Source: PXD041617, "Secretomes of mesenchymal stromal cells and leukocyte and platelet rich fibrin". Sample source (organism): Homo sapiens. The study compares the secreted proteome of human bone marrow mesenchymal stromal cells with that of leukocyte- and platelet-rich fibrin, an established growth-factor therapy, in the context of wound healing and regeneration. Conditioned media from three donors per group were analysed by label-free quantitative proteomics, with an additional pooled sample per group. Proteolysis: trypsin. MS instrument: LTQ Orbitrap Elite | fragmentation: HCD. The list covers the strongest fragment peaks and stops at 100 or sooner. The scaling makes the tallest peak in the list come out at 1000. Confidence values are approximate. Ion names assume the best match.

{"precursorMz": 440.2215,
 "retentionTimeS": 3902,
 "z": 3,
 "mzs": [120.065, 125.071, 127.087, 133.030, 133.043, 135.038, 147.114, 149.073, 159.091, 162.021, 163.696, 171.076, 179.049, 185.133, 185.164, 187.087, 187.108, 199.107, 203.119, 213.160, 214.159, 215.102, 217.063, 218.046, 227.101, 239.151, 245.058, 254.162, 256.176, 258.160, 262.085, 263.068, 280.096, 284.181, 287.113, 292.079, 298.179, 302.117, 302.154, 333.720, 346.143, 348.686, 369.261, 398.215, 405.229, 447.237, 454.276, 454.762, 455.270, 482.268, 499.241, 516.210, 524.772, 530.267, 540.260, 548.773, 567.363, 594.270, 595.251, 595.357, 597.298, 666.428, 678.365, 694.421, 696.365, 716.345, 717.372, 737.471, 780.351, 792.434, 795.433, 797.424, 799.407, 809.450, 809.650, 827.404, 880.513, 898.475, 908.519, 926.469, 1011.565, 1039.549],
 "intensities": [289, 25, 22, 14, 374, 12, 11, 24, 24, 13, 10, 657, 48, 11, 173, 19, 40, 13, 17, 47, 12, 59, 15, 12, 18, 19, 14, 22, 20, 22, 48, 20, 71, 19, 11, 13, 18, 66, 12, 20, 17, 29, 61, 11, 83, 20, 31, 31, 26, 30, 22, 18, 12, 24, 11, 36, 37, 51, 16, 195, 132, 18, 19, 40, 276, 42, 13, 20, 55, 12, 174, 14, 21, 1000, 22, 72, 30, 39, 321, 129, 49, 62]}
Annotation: {"120.065": "y1", "133.043": "imm. C(cam)", "185.133": "b3 2+", "185.164": "a2", "187.108": "int. VD-CO", "199.107": "int. PE-CO", "213.160": "b2", "215.102": "int. VD", "227.101": "int. PE", "254.162": "int. RP", "256.176": "int. VR", "262.085": "y2-H2O", "280.096": "y2", "292.079": "int. MC[Carbamidomethyl]", "298.179": "b5 2+", "346.143": "int. DVM", "369.261": "b3", "405.229": "b7 2+", "454.762": "b8 2+", "482.268": "int. VRPE", "567.363": "a5", "595.357": "b5", "666.428": "a6", "694.421": "b6", "792.434": "b7-NH3", "809.450": "b7", "908.519": "b8", "1011.565": "a9", "1039.549": "b9"}
Peptide candidates:
1. LVRPEVDVMC[Carbamidomethyl]T (99%)
Modified residues: carbamidomethylation on C10 | Molecular formula: C55H95N15O18S2 | Theoretical neutral mass: 1317.6421 Da | Precursor error: +0.4 ppm | Bonds covered: 8 of 10 | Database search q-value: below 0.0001 | Source protein: Albumin (ALB, P02768) | Location: 139-149 | Observed mass: 1317.643 Da | Termini: one end was not made by the enzyme